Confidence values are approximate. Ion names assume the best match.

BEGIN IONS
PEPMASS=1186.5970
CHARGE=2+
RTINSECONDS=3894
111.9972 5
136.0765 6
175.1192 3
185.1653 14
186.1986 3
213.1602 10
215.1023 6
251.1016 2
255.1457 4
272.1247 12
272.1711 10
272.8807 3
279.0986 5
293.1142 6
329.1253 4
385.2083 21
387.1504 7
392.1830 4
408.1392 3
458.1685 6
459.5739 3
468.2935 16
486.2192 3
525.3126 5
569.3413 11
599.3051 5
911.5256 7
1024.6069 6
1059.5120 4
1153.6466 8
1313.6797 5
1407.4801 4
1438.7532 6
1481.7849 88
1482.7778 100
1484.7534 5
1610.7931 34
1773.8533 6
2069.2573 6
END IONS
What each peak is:
m/z 175.1192: y1 +R
m/z 272.1711: y2 +P
m/z 468.2935: y4 +PV
m/z 569.3413: y5 +T
m/z 911.5256: y9
m/z 1024.6069: y10 +I
m/z 1153.6466: y11 +E
m/z 1313.6797: y12 +C(cam)
m/z 1481.7849: y14 +PA
m/z 1610.7931: y15 +E
m/z 1773.8533: y16 +Y
m/z 213.1602: b2 +LV
m/z 385.2083: b4 +GD
m/z 599.3051: b6 +VD
m/z 1059.5120: b10
m/z 255.1457: y2-NH3
m/z 185.1653: a2
m/z 215.1023: DV internal
m/z 251.1016: DY-CO internal
m/z 272.1247: VGD internal
m/z 279.0986: DY internal
m/z 293.1142: YE internal
m/z 329.1253: PAC(cam) internal
m/z 387.1504: GDVD internal
m/z 408.1392: DYE internal
m/z 458.1685: EPAC(cam) internal
m/z 136.0765: imm Y
m/z 1482.7778: y14 isotope
Peptide matches:
#1 LVGDVDYEPAC(cam)EIASAITPVPR (confidence 0.99)
Modifications: carbamidomethylation on C11 | Formula: C104H166N26O35S | Theoretical neutral mass: 2371.1730 Da | Precursor error: +2.7 ppm | Explained intensity: 90% | Bond coverage: 13 of 21 | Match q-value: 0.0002 | Source protein: Bifunctional protein FolD (folD, S5ZWL1) | Precursor neutral mass: 2371.179 Da

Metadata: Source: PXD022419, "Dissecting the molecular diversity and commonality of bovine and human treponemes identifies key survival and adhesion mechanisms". The sample: organism: Treponema pedis; material: cell pellet. Cleaved with trypsin. The spectra were recorded on Q Exactive.